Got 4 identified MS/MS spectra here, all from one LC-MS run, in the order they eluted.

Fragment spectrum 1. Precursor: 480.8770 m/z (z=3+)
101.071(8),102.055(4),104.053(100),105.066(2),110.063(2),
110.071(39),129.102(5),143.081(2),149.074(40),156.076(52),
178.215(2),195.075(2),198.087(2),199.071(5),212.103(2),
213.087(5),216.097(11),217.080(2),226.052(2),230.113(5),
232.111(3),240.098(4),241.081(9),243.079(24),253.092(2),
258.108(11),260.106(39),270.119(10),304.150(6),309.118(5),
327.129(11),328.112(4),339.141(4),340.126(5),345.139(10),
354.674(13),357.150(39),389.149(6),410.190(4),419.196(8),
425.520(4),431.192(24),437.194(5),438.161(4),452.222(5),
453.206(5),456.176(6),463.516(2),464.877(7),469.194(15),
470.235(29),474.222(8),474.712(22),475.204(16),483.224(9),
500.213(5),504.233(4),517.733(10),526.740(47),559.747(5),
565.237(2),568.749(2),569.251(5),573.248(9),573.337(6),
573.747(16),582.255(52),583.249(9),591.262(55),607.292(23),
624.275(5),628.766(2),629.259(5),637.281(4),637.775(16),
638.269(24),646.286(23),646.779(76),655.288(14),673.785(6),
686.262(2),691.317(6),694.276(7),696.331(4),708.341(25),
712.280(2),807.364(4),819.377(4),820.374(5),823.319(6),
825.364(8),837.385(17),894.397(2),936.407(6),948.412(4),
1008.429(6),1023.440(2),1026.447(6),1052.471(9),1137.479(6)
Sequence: MQESQETHISNH
Confidence: firm, 99%
Modifications: none
Theoretical neutral mass: 1439.6099 Da
Matched intensity: 73%
Interpreted peaks: imm Q (101.071), imm E (102.055), imm M (104.053), imm H (110.071), y1 (156.076), int(SQ-H2O) (198.087), int(ES-H2O) (199.071), int(SQ) (216.097), int(ES) (217.080), int(QE-CO) (230.113), a2 (232.111), int(QE-H2O) (240.098), b2-NH3 (243.079), y2-NH3 (253.092), int(QE) (258.108), b2 (260.106), y2 (270.119), y5^2+ (304.150), int(QES-H2O) (327.129), y3-H2O (339.141), y3-NH3 (340.126), int(QES) (345.139), y6^2+ (354.674), y3 (357.150), b3 (389.149), y7-H2O^2+ (410.190), y7^2+ (419.196), y11^3+ (437.194), y4-H2O (452.222), y4-NH3 (453.206), y4 (470.235), y8-H2O^2+ (474.222), y8-NH3^2+ (474.712), p-NH3^3+ (475.204), y8^2+ (483.224), y9-H2O^2+ (517.733), y9^2+ (526.740), y10-H2O^2+ (582.255), y10^2+ (591.262), y5 (607.292), y11-H2O^2+ (646.286), y11-NH3^2+ (646.779), y11^2+ (655.288), y6-NH3 (691.317), y6 (708.341), y7-H2O (819.377), y7 (837.385), y8-NH3 (948.412), y9 (1052.471)

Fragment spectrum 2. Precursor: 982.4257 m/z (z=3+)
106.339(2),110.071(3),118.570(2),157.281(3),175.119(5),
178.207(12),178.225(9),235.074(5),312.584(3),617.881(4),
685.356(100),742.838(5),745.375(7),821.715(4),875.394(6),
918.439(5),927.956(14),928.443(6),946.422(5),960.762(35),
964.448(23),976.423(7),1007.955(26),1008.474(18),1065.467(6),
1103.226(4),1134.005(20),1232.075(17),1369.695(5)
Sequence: M[Oxidation]SSC[Carbamidomethyl]PVHDC[Carbamidomethyl]PSWDPERLEPVETGSR picked at isotope +1
Confidence: good, 90%
Modifications: oxidation on M1, carbamidomethylation on C4 and carbamidomethylation on C9
Theoretical neutral mass: 2943.2586 Da
Matched intensity: 71%
Interpreted peaks: imm H (110.071), y1 (175.119), b2 (235.074), y12^2+ (685.356), y7 (745.375), y16^2+ (927.956), y16^2+ isotope (928.443), p-CH4SO^3+ (960.762), p-NH3^3+ (976.423), y17^2+ (1007.955), y18^2+ (1065.467), y19^2+ (1134.005), y21^2+ (1232.075), y12 (1369.695)

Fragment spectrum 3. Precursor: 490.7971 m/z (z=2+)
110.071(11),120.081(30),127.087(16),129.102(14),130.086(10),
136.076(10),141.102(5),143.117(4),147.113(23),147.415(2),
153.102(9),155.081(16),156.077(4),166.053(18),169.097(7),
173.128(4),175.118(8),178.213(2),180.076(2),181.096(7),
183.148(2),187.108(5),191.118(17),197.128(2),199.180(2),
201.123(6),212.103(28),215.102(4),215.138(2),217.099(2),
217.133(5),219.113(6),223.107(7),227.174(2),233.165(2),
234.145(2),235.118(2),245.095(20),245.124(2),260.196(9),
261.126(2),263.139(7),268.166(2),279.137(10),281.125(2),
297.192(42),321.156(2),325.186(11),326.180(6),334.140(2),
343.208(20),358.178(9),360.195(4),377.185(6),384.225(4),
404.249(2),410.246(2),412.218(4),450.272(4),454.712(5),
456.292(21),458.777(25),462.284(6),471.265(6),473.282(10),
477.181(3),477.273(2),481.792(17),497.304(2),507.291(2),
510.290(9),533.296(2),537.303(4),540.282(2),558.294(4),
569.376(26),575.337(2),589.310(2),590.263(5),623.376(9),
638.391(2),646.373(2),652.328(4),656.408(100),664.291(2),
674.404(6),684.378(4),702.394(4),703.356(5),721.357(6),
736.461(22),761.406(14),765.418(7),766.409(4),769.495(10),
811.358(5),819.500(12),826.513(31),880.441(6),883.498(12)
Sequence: GPGLSILPAR
Confidence: firm, 99%
Modifications: none
Theoretical neutral mass: 979.5815 Da
Matched intensity: 42%
Interpreted peaks: a2 (127.087), b2 (155.081), y1 (175.118), b3 (212.103), int(PGL) (268.166), a4 (297.192), b4 (325.186), y3-NH3 (326.180), y3 (343.208), a5 (384.225), b5 (412.218), y4 (456.292), y9^2+ (462.284), p-H2O^2+ (481.792), b6-H2O (507.291), y5 (569.376), b7 (638.391), y6 (656.408), y7 (769.495), y8 (826.513)

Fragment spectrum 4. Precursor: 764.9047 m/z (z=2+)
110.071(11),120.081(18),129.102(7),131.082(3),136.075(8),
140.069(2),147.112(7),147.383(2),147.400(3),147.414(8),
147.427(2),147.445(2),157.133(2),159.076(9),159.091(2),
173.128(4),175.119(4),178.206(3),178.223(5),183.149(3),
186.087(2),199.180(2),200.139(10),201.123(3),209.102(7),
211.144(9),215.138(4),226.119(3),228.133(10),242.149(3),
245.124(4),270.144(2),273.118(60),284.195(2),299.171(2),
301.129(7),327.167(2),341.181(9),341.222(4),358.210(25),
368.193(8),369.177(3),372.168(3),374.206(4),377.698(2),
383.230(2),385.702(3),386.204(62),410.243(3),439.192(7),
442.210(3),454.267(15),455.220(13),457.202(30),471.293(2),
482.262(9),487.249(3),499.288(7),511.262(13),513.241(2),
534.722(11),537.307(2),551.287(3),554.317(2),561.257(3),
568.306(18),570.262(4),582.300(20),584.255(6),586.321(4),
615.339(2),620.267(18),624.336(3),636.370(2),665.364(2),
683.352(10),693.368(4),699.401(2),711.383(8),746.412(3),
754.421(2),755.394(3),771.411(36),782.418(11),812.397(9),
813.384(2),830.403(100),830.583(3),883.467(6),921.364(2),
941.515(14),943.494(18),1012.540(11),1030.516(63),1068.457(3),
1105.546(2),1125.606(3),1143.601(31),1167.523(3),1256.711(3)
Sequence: SANLISIPIYHATE
Confidence: firm, 99%
Modifications: none
Theoretical neutral mass: 1527.7933 Da
Matched intensity: 68%
Interpreted peaks: imm H (110.071), a2 (131.082), imm Y (136.075), b2 (159.076), int(IS-CO) (173.128), int(IP-CO) (183.149), int(AN) (186.087), int(NL-CO) (200.139), int(IS) (201.123), int(HA) (209.102), int(IP) (211.144), int(NL) (228.133), a3 (245.124), b3 (273.118), int(ANL) (299.171), int(YH) (301.129), int(NLI) (341.222), a4 (358.210), b4-H2O (368.193), b4-NH3 (369.177), int(YHA) (372.168), int(PIY) (374.206), b4 (386.204), y4-H2O (439.192), y4 (457.202), a5 (471.293), b5-NH3 (482.262), b5 (499.288), int(PIYH) (511.262), b6-H2O (568.306), int(PIYHA) (582.300), b6 (586.321), y5 (620.267), int(PIYHAT) (683.352), b7 (699.401), y7-H2O (812.397), y7 (830.403), y8 (943.494), y9 (1030.516), y10-H2O (1125.606), y10 (1143.601)

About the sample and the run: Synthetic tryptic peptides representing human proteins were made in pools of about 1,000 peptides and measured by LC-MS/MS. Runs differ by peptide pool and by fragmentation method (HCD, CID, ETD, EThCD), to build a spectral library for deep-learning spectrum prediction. The sample: run type: standard; material: synthetic tryptic peptide pool. Fragmentation was carried out by HCD, with Orbitrap Fusion ETD as the instrument. Origin: chemical peptide synthesis.